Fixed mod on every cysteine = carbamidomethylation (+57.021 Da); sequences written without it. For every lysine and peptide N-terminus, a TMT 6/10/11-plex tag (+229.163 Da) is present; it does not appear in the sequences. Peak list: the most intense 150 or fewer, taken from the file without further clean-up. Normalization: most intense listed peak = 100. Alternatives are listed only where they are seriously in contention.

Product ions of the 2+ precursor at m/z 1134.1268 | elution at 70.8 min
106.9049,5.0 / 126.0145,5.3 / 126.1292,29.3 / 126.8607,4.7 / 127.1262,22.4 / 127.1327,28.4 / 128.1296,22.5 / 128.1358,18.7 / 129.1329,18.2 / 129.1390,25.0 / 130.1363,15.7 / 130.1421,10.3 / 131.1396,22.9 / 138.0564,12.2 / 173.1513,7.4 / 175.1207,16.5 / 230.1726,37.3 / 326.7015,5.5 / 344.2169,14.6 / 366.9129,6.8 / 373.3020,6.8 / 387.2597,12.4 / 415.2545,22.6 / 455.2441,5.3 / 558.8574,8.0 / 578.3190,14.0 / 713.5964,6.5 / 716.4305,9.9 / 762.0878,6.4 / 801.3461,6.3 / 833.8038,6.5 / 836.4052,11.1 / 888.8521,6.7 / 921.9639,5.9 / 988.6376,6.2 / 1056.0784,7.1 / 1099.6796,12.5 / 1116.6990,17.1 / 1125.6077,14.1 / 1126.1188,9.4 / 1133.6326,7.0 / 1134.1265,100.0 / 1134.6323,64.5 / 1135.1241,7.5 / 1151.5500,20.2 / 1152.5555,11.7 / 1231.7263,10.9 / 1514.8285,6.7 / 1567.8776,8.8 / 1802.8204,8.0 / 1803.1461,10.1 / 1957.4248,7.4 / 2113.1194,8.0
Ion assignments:
* 175.12 = y1
* 988.64 = y6
* 1116.70 = y7
* 558.86 = y7²⁺
* 1231.73 = y8
* 716.43 = y10²⁺
* 344.22 = b1
* 415.25 = b2
* 578.32 = b3
* 836.41 = b5
* 1151.55 = b8
* 1099.68 = y7-NH3
* 387.26 = a2
* 1125.61 = parent-NH3²⁺
* 1134.13 = parent²⁺
* 230.17 = whole tag
* 126.13 = reporter
* 127.13 = reporter
* 127.13 = reporter
* 128.13 = reporter
* 128.14 = reporter
* 129.13 = reporter
* 129.14 = reporter
* 130.14 = reporter
* 130.14 = reporter
* 131.14 = reporter
* 1126.12 = parent-NH3²⁺ iso1
* 1134.63 = parent²⁺ iso1
* 1135.12 = parent²⁺ iso2
* 1152.56 = b8 iso1
ID: NAYEESLDQLETLKR (high)
Formula: C93[13C]8H165N23[15N]2O33 | Share of listed intensity explained: 80% | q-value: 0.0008 | Measured neutral mass: 2266.239 Da

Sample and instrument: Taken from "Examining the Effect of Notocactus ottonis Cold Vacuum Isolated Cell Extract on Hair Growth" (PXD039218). Sample details: organism: Mus musculus; material: skin; treatment: vehicle (propylene glycol, ethanol, water); time: 1 week; fraction: 4. The protein sample was treated with trypsin for digestion. Acquired on Q Exactive with HCD.